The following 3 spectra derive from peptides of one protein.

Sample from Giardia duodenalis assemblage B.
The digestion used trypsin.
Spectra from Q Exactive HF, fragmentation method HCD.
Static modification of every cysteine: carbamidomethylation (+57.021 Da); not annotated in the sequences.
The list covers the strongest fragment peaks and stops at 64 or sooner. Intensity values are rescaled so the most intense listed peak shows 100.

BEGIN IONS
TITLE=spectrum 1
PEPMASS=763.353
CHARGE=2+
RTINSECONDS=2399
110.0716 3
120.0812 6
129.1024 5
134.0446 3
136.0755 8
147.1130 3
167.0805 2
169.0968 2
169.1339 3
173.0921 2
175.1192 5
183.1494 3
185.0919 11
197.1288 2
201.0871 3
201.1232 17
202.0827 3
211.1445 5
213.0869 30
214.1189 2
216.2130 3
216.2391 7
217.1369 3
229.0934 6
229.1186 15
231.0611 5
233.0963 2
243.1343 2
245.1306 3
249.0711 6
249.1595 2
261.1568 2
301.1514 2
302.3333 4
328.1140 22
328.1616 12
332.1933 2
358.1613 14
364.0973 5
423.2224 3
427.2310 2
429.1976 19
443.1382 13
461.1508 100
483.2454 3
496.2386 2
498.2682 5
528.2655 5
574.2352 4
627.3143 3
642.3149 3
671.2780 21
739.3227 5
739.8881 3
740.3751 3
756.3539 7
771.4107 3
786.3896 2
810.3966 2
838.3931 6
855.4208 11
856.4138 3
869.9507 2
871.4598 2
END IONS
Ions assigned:
- 134.0446: y_1
- 249.0711: y_2
- 364.0973: y_3
- 461.1508: y_4
- 574.2352: y_5
- 229.1186: b_2
- 358.1613: b_3
- 429.1976: b_4
- 528.2655: b_5
- 642.3149: b_6
- 756.3539: b_7
- 855.4208: b_8
- 231.0611: y_2-H2O
- 443.1382: y_4-H2O
- 739.3227: b_7-NH3
- 838.3931: b_8-NH3
- 201.1232: a_2
- 169.1339: int VP-CO
- 173.0921: int EA-CO
- 183.1494: int PL-CO
- 185.0919: int PD-CO
- 197.1288: int VP
- 201.0871: int EA
- 211.1445: int PL
- 213.0869: int PD
- 214.1189: int VN
- 229.0934: int NN
- 243.1343: int LE
- 328.1140: int PDD
- 328.1616: int VNN
- 423.2224: int PLPD
- 427.2310: int VNNV
Call: DLEAVNNVPLPDDD [99%]

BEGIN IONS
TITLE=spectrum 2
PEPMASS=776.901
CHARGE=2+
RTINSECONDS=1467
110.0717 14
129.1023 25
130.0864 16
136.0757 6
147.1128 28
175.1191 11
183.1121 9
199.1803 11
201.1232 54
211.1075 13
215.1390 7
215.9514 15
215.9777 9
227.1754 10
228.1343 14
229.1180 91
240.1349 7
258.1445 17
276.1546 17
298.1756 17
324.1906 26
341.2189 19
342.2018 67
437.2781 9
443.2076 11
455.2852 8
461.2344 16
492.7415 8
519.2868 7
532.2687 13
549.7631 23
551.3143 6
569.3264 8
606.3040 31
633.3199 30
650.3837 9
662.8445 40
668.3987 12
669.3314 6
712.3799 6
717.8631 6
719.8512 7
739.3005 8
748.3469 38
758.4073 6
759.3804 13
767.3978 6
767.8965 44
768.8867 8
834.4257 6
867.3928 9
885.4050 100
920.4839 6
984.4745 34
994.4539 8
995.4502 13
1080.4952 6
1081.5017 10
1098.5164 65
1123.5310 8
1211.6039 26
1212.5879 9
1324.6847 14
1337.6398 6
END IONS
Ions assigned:
- 147.1128: y_1
- 276.1546: y_2
- 461.2344: y_4
- 532.2687: y_5
- 633.3199: y_6
- 748.3469: y_7
- 885.4050: y_8
- 443.2076: y_8²⁺
- 984.4745: y_9
- 492.7415: y_9²⁺
- 1098.5164: y_10
- 549.7631: y_10²⁺
- 1211.6039: y_11
- 606.3040: y_11²⁺
- 1324.6847: y_12
- 662.8445: y_12²⁺
- 712.3799: y_13²⁺
- 229.1180: b_2
- 342.2018: b_3
- 455.2852: b_4
- 569.3264: b_5
- 668.3987: b_6
- 920.4839: b_8
- 129.1023: y_1-H2O
- 130.0864: y_1-NH3
- 258.1445: y_2-H2O
- 867.3928: y_8-H2O
- 211.1075: b_2-H2O
- 324.1906: b_3-H2O
- 437.2781: b_4-H2O
- 551.3143: b_5-H2O
- 650.3837: b_6-H2O
- 201.1232: a_2
- 767.8965: precursor-H2O²⁺
- 199.1803: int LL-CO
- 227.1754: int LL
- 228.1343: int LN
- 341.2189: int LLN
- 110.0717: immonium H
Call: EVLLNVHDTAGQEK [99%]

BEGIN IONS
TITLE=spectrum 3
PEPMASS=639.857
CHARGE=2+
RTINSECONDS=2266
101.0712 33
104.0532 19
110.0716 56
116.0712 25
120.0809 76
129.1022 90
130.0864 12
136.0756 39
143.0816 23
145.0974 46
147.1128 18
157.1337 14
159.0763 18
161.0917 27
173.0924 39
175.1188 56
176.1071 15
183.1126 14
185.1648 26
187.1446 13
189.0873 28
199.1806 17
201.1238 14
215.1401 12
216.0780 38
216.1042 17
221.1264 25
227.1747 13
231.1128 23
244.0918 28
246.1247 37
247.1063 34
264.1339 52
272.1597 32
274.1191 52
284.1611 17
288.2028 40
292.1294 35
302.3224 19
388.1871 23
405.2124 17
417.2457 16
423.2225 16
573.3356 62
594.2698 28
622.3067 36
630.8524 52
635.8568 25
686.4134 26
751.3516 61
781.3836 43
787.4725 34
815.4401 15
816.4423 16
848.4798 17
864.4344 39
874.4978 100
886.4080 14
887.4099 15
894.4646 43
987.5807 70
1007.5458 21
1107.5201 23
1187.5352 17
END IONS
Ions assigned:
- 175.1188: y_1
- 288.2028: y_2
- 417.2457: y_3
- 573.3356: y_5
- 686.4134: y_6
- 787.4725: y_7
- 874.4978: y_8
- 987.5807: y_9
- 292.1294: b_2
- 405.2124: b_3
- 274.1191: b_2-H2O
- 388.1871: b_3-NH3
- 101.0712: a_1
- 264.1339: a_2
- 630.8524: precursor-H2O²⁺
- 272.1597: int TIG
- 136.0756: immonium Y
Call: QYISTIGVEIR [99%]
Probable co-eluting peptide: TADQIEWNFR (2+, m/z 640.31): b_2 173.0924, y_4 622.3067, y_5 751.3516, y_6 864.4344, y_8 1107.5201

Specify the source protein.
GTP-binding nuclear protein (QR46_3128, A0A132NSD0).

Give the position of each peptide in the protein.
QYISTIGVEIR (34-44), EVLLNVHDTAGQEK (60-73), DLEAVNNVPLPDDD (213-226).

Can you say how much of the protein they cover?
39 of 226 amino acid residues (17%).